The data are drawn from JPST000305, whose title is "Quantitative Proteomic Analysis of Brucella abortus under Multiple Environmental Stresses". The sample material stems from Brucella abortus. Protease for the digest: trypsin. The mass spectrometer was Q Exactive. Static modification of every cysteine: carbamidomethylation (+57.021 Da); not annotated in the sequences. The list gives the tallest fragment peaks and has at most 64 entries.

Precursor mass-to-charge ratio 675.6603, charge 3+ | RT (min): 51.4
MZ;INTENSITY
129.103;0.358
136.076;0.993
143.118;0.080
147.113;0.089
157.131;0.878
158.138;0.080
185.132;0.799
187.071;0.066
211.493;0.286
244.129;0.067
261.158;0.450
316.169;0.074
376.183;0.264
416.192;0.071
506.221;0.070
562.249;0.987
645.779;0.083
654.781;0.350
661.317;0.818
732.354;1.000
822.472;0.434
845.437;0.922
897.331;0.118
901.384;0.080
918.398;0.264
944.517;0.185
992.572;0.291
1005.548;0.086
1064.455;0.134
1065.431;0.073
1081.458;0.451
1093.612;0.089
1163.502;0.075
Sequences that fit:
- AIMTDQSGNYVLAVGEDNK (very high, 99%)
Molecular formula: C85H137N23O32S; Theoretical neutral mass: 2023.9521 Da; Explained intensity: 80%; Bond coverage: 11 of 18; Source protein: HlyD family secretion protein (BruAb2_0846, Q577E6); Position in protein: 332-350; Taxon: Brucella abortus; Measured neutral mass: 2023.959 Da; Stretches of unproven order: A1-I2, T4-N9, G15-E16
Interpreted peaks:
* 129.103 = y1-18
* 136.076 = imm Y
* 147.113 = y1
* 157.131 = a2
* 185.132 = b2
* 187.071 = GE internal
* 244.129 = y2-17
* 261.158 = y2
* 316.169 = b3
* 376.183 = y3
* 562.249 = y5
* 661.317 = y6
* 732.354 = y7
* 845.437 = y8
* 901.384 = b9-17
* 918.398 = b9
* 944.517 = y9
* 1081.458 = b10
* 1163.502 = b11-17